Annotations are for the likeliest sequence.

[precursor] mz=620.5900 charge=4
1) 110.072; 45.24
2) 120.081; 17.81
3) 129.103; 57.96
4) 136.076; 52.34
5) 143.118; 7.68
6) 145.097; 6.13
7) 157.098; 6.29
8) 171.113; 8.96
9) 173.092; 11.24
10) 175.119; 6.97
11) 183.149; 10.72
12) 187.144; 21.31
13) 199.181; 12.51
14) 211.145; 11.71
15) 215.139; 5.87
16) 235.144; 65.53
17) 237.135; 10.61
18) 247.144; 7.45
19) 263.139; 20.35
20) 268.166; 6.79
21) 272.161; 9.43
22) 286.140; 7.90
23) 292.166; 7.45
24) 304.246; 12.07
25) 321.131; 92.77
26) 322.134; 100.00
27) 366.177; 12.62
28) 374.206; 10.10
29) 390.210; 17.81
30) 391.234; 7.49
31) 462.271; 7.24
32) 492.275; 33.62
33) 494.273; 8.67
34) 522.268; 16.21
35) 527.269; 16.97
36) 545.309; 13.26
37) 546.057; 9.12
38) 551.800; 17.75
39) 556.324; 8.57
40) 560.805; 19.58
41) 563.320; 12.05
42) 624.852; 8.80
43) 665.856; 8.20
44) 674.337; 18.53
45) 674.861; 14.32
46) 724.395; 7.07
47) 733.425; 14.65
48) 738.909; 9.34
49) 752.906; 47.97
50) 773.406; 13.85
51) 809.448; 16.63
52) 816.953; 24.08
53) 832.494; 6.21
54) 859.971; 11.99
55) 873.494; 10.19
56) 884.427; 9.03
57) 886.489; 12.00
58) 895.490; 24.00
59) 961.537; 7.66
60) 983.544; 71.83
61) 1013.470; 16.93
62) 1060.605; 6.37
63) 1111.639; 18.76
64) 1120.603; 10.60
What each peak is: y1 at 175.119, y3 at 390.210, y4 at 527.269, y5 at 674.337, y6 at 773.406, y7 at 886.489, y8 at 983.544, y8 2+ at 492.275, y9 at 1120.603, y9 2+ at 560.805, y9 3+ at 374.206, y11 2+ at 674.861, y12 2+ at 724.395, y13 2+ at 752.906, y14 2+ at 809.448, y15 2+ at 859.971, y16 2+ at 895.490, y9-H2O 2+ at 551.800, y11-H2O 2+ at 665.856, a2 at 272.161, internal GV-CO at 129.103, internal VA-CO at 143.118, internal AT-CO at 145.097, internal GV at 157.098, internal VA at 171.113, internal AT at 173.092, internal PL-CO at 183.149, internal TL-CO at 187.144, internal PL at 211.145, internal TL at 215.139, internal YV-CO at 235.144, internal VH at 237.135, internal VF at 247.144, internal YV at 263.139, internal GVE at 286.140, internal KY at 292.166, internal EVH at 366.177, internal KYV at 391.234, internal KYVA at 462.271, imm(H) at 110.072, imm(F) at 120.081, imm(Y) at 136.076
Leading candidate: (ac)-EKKYVATLGVEVHPLVFHTNR 0.90
Modifications: acetylation on the N-terminus; Elemental formula: C114H179N31O31; Precursor error: -3.0 ppm; Matched intensity: 65%; Protein: GTP-binding nuclear protein Ran (RAN, P62826); Location: 36-56; Species: Homo sapiens; Order not fixed by the main ion series: E1-V5, E11-V12, T19-N20

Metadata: Sample species: Homo sapiens. Conditions of this sample: strain: HEK293; material: cells; fraction: 12. Acquired with HCD fragmentation.